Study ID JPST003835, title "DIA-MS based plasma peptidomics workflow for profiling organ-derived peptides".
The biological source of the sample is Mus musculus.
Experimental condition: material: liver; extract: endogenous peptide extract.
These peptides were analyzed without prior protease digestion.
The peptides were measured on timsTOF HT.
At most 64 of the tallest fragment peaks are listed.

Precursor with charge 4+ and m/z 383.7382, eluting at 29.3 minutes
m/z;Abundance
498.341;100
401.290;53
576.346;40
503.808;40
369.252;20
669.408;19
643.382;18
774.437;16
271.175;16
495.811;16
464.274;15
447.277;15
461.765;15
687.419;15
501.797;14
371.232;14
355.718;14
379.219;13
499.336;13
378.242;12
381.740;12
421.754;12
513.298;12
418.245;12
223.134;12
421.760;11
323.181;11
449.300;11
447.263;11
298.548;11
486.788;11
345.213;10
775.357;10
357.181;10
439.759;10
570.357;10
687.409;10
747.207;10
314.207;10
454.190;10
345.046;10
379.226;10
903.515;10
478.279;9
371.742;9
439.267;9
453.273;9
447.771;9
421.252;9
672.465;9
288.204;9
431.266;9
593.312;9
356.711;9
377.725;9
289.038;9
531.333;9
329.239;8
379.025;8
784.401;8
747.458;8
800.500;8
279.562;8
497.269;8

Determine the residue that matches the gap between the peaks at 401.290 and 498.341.
The residue mass of proline (P) is 97.053, which matches the gap of 97.051.

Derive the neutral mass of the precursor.
1530.924 Da, obtained as 4 × (m/z − 1.00728).

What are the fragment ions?
271.175 y2-NH3
288.204 y2
371.232 y6-NH3++
379.219 b7-NH3++
401.290 y3
453.273 b12+++
498.341 y4
669.408 b6-H2O
687.419 b6
774.437 b7
903.515 b8-H2O

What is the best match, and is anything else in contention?
#1 TVRTTKSFLPLLR	confident, 99%

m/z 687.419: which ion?
That's b6 at m/z 687.419, in other words the first 6 residues (TVRTTK), charge 1+.

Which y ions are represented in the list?
y2, y3 and y4.

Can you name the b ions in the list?
b6, b7 and b12.